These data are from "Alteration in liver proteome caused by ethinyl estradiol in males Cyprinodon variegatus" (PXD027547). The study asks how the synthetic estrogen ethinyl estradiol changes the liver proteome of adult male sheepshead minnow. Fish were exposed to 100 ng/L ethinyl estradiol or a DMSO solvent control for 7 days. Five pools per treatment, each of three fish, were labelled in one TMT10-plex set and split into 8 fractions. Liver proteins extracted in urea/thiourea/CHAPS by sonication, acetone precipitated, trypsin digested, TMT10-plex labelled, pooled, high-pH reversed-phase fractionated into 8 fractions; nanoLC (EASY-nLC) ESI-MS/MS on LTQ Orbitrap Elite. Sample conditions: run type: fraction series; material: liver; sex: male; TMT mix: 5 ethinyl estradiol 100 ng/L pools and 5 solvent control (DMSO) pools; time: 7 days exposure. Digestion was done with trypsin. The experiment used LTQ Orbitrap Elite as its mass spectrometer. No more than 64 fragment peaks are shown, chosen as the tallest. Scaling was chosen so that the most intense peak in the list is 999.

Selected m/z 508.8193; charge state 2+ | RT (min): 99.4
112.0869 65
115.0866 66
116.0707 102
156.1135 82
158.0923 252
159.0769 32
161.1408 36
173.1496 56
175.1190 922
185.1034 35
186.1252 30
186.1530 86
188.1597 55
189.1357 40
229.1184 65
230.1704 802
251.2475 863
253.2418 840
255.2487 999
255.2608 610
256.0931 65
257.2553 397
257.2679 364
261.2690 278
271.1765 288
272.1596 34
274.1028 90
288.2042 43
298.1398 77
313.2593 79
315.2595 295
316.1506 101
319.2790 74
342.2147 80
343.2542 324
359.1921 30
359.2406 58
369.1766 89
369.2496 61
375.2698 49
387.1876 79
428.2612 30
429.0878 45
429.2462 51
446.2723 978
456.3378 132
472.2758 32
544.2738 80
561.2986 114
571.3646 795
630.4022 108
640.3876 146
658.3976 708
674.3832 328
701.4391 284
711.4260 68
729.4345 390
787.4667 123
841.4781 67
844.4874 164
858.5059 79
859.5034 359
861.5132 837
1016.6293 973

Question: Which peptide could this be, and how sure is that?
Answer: [TMT6plex]-ILDSALR (confidence 95%)

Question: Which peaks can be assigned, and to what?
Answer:
112.0869: immonium R-NH3
158.0923: y1-NH3
175.1190: y1
230.1704: whole tag
256.0931: DSA-H2O internal
271.1765: y2-NH3
272.1596: SAL internal
274.1028: DSA internal
288.2042: y2
298.1398: LDS-H2O internal
315.2595: a1
316.1506: LDS internal
342.2147: y3-NH3
343.2542: b1
359.2406: y3
387.1876: LDSA internal
428.2612: y4-H2O
429.2462: y4-NH3
446.2723: y4
456.3378: b2
544.2738: y5-NH3
561.2986: y5
571.3646: b3
630.4022: a4
640.3876: b4-H2O
658.3976: b4
674.3832: y6
701.4391: a5
711.4260: b5-H2O
729.4345: b5
1016.6293: prec

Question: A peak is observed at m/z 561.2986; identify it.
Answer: m/z 561.2986 represents y5, namely the last 5 residues (DSALR), charge 1+.

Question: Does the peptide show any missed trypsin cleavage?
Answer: None present.

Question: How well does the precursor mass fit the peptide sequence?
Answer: Using the theoretical m/z of 508.8187, one obtains an error of +1.1 ppm.